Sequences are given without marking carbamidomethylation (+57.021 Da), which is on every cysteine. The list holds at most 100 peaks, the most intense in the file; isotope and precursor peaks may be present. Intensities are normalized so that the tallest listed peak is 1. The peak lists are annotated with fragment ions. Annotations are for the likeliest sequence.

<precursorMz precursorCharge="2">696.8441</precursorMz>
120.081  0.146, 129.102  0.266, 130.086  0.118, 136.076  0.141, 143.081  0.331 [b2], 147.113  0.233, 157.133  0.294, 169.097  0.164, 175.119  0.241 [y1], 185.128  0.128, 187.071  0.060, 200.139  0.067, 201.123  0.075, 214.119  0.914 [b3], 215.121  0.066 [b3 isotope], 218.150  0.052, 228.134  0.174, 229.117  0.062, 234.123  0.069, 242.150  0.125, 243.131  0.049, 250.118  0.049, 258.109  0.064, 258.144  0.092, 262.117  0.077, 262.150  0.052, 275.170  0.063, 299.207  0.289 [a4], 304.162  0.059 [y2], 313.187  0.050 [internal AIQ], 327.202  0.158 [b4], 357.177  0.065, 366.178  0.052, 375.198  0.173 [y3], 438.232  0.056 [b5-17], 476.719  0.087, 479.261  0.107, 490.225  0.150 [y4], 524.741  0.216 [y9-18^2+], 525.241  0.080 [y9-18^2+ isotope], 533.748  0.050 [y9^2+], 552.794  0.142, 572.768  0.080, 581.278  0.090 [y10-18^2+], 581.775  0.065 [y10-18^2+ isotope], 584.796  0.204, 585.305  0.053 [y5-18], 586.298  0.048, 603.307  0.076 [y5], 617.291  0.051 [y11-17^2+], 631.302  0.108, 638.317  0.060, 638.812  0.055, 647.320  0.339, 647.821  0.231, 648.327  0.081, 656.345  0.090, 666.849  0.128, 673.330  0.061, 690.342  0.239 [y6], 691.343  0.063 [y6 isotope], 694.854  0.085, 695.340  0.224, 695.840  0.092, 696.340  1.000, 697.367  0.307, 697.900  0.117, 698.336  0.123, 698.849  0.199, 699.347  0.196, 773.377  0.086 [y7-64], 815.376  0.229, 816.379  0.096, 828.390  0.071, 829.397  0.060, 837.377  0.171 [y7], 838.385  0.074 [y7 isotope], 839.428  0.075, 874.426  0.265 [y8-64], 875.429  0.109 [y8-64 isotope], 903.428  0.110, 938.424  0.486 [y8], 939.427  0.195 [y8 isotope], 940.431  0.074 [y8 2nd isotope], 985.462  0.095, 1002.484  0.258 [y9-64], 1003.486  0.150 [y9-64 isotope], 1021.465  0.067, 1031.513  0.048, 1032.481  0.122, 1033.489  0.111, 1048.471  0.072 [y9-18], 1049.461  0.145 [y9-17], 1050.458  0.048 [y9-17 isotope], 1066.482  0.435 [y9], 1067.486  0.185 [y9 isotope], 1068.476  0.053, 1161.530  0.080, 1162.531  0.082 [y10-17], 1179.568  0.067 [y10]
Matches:
1. AAAIQTM(+15.99)SLDAER, 99%
Monoisotopic mass: 1391.6715 Da | Error: +1.6 ppm | Order taken from the database: none

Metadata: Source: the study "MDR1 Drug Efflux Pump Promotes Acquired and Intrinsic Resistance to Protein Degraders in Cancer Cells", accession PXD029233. Organism(s): Homo sapiens. Recorded for this sample: strain: SUM159; material: cancer cells; resistance: MZ1-resistant; extract: total proteome. The peptides come from proteins digested with trypsin. Spectra were acquired by HCD fragmentation.